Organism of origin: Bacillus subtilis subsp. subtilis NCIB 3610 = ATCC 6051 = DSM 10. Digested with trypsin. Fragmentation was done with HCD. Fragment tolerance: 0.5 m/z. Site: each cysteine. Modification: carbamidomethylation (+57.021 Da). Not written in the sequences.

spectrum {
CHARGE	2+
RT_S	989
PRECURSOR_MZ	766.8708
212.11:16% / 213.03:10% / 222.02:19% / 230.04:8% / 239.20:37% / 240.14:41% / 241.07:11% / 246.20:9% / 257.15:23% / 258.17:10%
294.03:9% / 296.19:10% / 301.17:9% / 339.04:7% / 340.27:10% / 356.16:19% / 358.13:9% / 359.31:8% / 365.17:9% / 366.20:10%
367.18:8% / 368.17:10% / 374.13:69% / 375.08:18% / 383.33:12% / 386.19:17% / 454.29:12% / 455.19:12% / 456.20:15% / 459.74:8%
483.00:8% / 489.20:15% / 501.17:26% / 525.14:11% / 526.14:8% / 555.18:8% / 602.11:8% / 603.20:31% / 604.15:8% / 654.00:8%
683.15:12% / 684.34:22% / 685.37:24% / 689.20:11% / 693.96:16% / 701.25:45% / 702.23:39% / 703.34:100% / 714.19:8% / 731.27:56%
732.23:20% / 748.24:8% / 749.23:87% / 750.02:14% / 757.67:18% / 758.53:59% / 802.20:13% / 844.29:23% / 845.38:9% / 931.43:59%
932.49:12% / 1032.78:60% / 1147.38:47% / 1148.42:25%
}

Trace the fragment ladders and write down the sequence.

With a charge of 2+, the precursor at m/z 766.8708 amounts to 1531.727 Da as a neutral molecule.

From the C-terminus, the y series, with water plus one proton (19.018) as its origin:
y2 246.20: +227.18 = a mass that would fit A + R, or K/Q + V, or L/I + N
y3 374.13: +127.93 = K/Q
y4 489.20: +115.07 = D
y5 603.20: +114.00 = N
y6 731.27: +128.07 = K/Q
y7 844.29: +113.02 = L/I
y8 931.43: +87.14 = S
y10 1147.38: +215.95 = a mass that would fit D + T, or E + S
The whole peptide (MH+) lies 385.35 above the last y ion, matching a gap of unknown composition

The b-ion series, read from the N-terminus, with a start of 1.007 (one proton):
b2 257.15: +256.14 = a mass that would fit K/Q + K/Q
b3 386.19: +129.04 = E
b4 501.17: +114.98 = D
b5 602.11: +100.94 = T
b6 689.20: +87.09 = S
b7 802.20: +113.00 = L/I

Result: [gap 256.14]EDTSL(K/Q)ND(K/Q)[gap 227.18], incomplete where a mass is shown. I and L are not distinguished.

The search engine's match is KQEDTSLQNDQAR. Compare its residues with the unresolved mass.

256.14: KQ, 256.154 by calculation
227.18: AR, 227.138 by calculation
The whole peptide comes to 1531.723 Da, against 1531.727 measured.

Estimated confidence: very high
Fragment assignments: 240.14 (b2-NH3), 246.20 (y2), 257.15 (b2), 356.16 (y3-H2O), 358.13 (a3), 366.20 (y6++), 368.17 (b3-H2O), 374.13 (y3), 375.08 (y3 M+1), 386.19 (b3), 489.20 (y4), 501.17 (b4), 602.11 (b5), 603.20 (y5), 604.15 (y5 M+1), 689.20 (b6), 731.27 (y6), 732.23 (y6 M+1), 757.67 (p-H2O++), 802.20 (b7), 844.29 (y7), 845.38 (y7 M+1), 931.43 (y8), 932.49 (y8 M+1), 1147.38 (y10), 1148.42 (y10 M+1)